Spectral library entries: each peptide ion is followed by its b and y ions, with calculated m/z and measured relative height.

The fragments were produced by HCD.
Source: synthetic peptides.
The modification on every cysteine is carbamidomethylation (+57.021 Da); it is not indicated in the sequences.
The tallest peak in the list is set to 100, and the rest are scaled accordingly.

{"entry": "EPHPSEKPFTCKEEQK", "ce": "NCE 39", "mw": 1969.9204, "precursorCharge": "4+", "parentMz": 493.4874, "productMz": [147.1128,227.1026,275.1714,364.1616,404.2140,411.1947,461.7186,533.2566,535.2527,536.5960,583.7792,647.8267,661.3515,712.3480,755.8640,804.3903,805.3839,821.3822,922.4299,1069.4983,1166.5510], "rel_int": [100.0,22.3,19.2,38.3,14.9,14.9,20.2,30.9,28.7,11.7,31.9,8.5,27.7,8.5,8.5,7.4,11.7,20.2,28.7,16.0,25.5], "label": ["y1","b2","y2","b3","y3","y6²⁺","y7²⁺","y4","y8²⁺","y13³⁺","y9²⁺","y10²⁺","y5","y11²⁺","y12²⁺","y13²⁺","b7","y6","y7","y8","y9"]}

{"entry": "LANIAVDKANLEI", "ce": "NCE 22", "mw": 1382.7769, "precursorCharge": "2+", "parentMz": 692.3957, "productMz": [132.1019,185.1284,261.1445,299.1714,374.2286,412.2554,483.2926,488.2715,505.7851,543.3137,559.3086,562.3271,582.3610,600.3351,626.8484,635.8537,687.4036,697.3879,802.4305,825.4828,896.5200,901.4989,972.5360,1010.5629,1085.6201,1123.6470,1199.6631,1252.6896,1270.7002], "rel_int": [12.0,13.0,27.0,71.0,9.0,48.0,34.0,3.0,18.0,6.0,2.0,24.0,29.0,8.0,100.0,3.0,7.0,6.0,26.0,3.0,7.0,41.0,77.0,17.0,9.0,31.0,6.0,9.0,2.0], "label": ["y1","b2","y2","b3","y3","b4","b5","y4","b10²⁺","y10²⁺","y5","b11²⁺","b6","y11²⁺","b12²⁺","y12²⁺","y6","b7","y7","b8","b9","y8","y9","b10","y10","b11","y11","b12","y12"]}

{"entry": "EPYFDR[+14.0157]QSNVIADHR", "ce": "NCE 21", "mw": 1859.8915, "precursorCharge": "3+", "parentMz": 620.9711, "productMz": [249.6246,306.1666,312.1779,355.7008,412.7223,427.2048,456.2383,498.2419,576.2595,605.3260,611.3260,625.7936,662.8395,682.3357,710.3944,736.3737,775.3677,817.9053,824.4373], "rel_int": [4.0,23.0,47.0,4.0,5.0,11.0,4.0,60.0,5.0,16.0,100.0,21.0,19.0,4.0,13.0,20.0,29.0,30.0,11.0], "label": ["y4²⁺","y5²⁺","y2","y6²⁺","y7²⁺","y3","y8²⁺","y4","b9²⁺","y10²⁺","y5","b10²⁺","y11²⁺","b11²⁺","y6","y12²⁺","b13²⁺","y13²⁺","y7"]}

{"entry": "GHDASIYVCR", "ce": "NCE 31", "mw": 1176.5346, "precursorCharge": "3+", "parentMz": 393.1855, "productMz": [175.1190,195.0876,299.1443,310.1146,335.1496,381.1517,434.2180,468.1837,581.2678,597.2814], "rel_int": [42.0,31.0,3.0,23.0,57.0,17.0,100.0,31.0,12.0,69.0], "label": ["y1","b2","y4²⁺","b3","y2","b4","y3","b5","b6","y4"]}

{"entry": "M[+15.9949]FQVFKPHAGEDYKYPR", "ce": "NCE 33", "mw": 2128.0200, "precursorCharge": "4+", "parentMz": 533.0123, "productMz": [175.1190,272.1717,282.1686,295.1111,363.7003,399.2044,421.2138,423.1697,435.2350,444.8826,485.7351,487.5809,514.2458,522.2381,536.6037,549.7643,563.3300,569.6265,612.3127,618.2938,661.3355,666.8202,669.3065,702.3243,726.3933,730.8677,804.4019,841.4203,853.9361,1027.4844,1098.5215,1235.5803,1332.6332], "rel_int": [21.0,31.0,12.0,17.0,98.0,3.0,7.0,18.0,100.0,19.0,3.0,3.0,4.0,8.0,7.0,20.0,27.0,16.0,9.0,22.0,9.0,71.0,4.0,12.0,11.0,12.0,22.0,4.0,6.0,9.0,13.0,4.0,5.0], "label": ["y1","y2","y4²⁺","b2","y5²⁺","b6²⁺","y6²⁺","b3","y3","y11³⁺","y7²⁺","y12³⁺","y8²⁺","b4","y13³⁺","y9²⁺","y4","y14³⁺","y15³⁺","y10²⁺","y16³⁺","y11²⁺","b5","b12²⁺","y5","y12²⁺","y13²⁺","y6","y14²⁺","y8","y9","y10","y11"]}

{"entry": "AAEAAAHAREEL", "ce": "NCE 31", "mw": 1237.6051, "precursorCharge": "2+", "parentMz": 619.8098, "productMz": [143.0815,272.1241,343.1612,377.6957,413.2143,414.1983,448.7329,484.2514,485.2354,489.7412,546.2882,548.7727,554.2625,584.2913,617.3253,622.2944,693.3315,754.3842,825.4213,896.4584,967.4955,978.4752,1096.5382], "rel_int": [50.0,75.0,50.0,20.0,15.0,36.0,27.0,58.0,17.0,21.0,21.0,68.0,65.0,28.0,53.0,22.0,6.0,94.0,100.0,87.0,42.0,8.0,24.0], "label": ["b2","b3","b4","y6²⁺","y7²⁺","b5","y8²⁺","y9²⁺","b6","b10²⁺","y4","y10²⁺","b11²⁺","y11²⁺","y5","b7","b8","y6","y7","y8","y9","b10","y10"]}